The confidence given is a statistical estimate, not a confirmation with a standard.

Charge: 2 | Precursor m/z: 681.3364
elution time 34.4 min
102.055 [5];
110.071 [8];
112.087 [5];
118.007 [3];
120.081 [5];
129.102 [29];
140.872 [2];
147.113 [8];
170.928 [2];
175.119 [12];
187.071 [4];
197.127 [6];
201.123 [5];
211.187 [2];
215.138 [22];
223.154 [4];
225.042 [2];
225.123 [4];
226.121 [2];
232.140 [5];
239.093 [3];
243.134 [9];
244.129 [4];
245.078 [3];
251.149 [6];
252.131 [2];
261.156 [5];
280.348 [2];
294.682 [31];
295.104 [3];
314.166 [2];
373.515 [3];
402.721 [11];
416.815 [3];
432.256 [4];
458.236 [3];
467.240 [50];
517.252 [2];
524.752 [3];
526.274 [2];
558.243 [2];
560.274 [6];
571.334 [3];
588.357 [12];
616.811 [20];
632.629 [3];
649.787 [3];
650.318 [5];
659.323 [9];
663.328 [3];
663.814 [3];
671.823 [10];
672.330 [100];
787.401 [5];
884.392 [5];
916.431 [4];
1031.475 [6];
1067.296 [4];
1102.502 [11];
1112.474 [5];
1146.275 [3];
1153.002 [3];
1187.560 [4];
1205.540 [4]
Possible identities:
  EIADETDRVTGR - 0.99
Mods: none
Molecular formula: C54H92N18O23
Calculated monoisotopic mass: 1360.6583 Da
Matched intensity: 60%
Neutral mass: 1360.658 Da
Order not shown by the fragments: T6-D7, V9-T10
Matched peaks: precursor-H2O(2+) at 672.330 | y8(2+) at 467.240 | a2 at 215.138 | y11(2+) at 616.811 | y1 at 175.119 | y5 at 588.357 | y7(2+) at 402.721 | y10-NH3 at 1102.502 | b2 at 243.134 | y10(2+) at 560.274 | y9-NH3 at 1031.475 | y7-NH3 at 787.401 | internal-VT at 201.123 | a1 at 102.055 | y2 at 232.140 | imm R-NH3 at 112.087 | y4 at 432.256 | internal-AD at 187.071 | b2-H2O at 225.123 | b11 at 1187.560 | y9(2+) at 524.752 | y8-H2O(2+) at 458.236 | y5-NH3 at 571.334 | internal-DE at 245.078 | b5 at 558.243

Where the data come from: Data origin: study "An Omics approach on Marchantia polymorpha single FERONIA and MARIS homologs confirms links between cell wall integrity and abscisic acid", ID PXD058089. The material is from Marchantia polymorpha. Experimental condition: run type: fraction series; material: thallus with rhizoids; pooled conditions: Tak-1, Tak-2, Mpfer-1, Mpmri-1; extract: strong cation exchange fractionation; fraction: SCX fraction 7. The protease here was trypsin. These are HCD spectra acquired on Q Exactive Plus.